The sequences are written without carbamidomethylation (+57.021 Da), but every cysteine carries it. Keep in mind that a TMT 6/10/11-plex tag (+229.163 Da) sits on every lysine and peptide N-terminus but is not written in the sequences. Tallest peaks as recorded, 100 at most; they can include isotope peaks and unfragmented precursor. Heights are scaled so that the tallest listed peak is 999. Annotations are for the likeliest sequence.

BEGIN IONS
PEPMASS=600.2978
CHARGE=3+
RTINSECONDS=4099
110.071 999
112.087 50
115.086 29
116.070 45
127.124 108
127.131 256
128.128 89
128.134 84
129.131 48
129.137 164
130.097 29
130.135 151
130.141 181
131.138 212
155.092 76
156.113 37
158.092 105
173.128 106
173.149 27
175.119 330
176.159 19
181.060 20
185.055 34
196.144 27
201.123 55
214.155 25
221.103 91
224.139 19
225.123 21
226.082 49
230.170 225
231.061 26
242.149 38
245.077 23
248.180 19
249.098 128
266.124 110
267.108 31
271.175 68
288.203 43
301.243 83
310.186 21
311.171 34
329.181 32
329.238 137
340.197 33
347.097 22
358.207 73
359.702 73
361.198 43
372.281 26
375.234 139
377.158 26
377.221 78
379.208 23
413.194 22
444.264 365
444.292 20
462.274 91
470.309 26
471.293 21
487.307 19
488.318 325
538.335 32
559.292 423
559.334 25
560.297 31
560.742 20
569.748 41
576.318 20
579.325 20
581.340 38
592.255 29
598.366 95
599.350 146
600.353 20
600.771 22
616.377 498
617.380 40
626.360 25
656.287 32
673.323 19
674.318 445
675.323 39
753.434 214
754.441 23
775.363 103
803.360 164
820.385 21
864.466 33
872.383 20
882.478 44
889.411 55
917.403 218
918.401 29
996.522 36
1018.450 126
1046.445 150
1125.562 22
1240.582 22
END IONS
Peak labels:
m/z 175.119: y1 +R
m/z 288.203: y2 +L
m/z 375.234: y3 +S
m/z 488.318: y4 +L
m/z 616.377: y5 +Q
m/z 753.434: y6 +H
m/z 377.221: y6^2
m/z 882.478: y7 +E
m/z 996.522: y8 +N
m/z 1125.562: y9 +E
m/z 1240.582: y10 +D
m/z 329.238: b1 +V
m/z 444.264: b2 +D
m/z 559.292: b3 +N[Deamidated]
m/z 674.318: b4 +D
m/z 803.360: b5 +E
m/z 917.403: b6 +N
m/z 1046.445: b7 +E
m/z 592.255: b8^2 +H
m/z 656.287: b9^2 +Q
m/z 158.092: y1-NH3
m/z 271.175: y2-NH3
m/z 358.207: y3-NH3
m/z 470.309: y4-H2O
m/z 471.293: y4-NH3
m/z 598.366: y5-H2O
m/z 864.466: y7-H2O
m/z 301.243: a1
m/z 775.363: a5
m/z 889.411: a6
m/z 1018.450: a7
m/z 173.128: int. LS-CO
m/z 201.123: int. LS
m/z 214.155: int. QL-CO
m/z 231.061: int. DN[Deamidated]
m/z 242.149: int. QL
m/z 245.077: int. DE
m/z 249.098: int. EH-H2O
m/z 266.124: int. HQ
m/z 267.108: int. EH
m/z 311.171: int. QLS-H2O
m/z 329.181: int. QLS
m/z 379.208: int. HQL
m/z 110.071: imm H
m/z 112.087: imm R-NH3
m/z 230.170: cleaved tag
m/z 127.124: tag reporter
m/z 127.131: tag reporter
m/z 128.128: tag reporter
m/z 128.134: tag reporter
m/z 129.131: tag reporter
m/z 129.137: tag reporter
m/z 130.135: tag reporter
m/z 130.141: tag reporter
m/z 131.138: tag reporter
m/z 560.297: b3 iso1
m/z 617.380: y5 iso1
m/z 675.323: b4 iso1
m/z 754.441: y6 iso1
m/z 918.401: b6 iso1
Candidates:
1. VDN[Deamidated]DENEHQLSLR (99%)
PTMs: deamidation on N3 | Formula: C71[13C]4H120N21[15N]O29 | Mass error: +1.1 ppm | Share of listed intensity explained: 85% | Measured neutral mass: 1797.872 Da

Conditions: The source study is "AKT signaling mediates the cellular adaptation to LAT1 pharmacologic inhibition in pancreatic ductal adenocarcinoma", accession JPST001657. Organism of origin: Homo sapiens. The sample: strain: MIA PaCa-2; material: cells. The peptides come from proteins digested with trypsin. The data come from Q Exactive.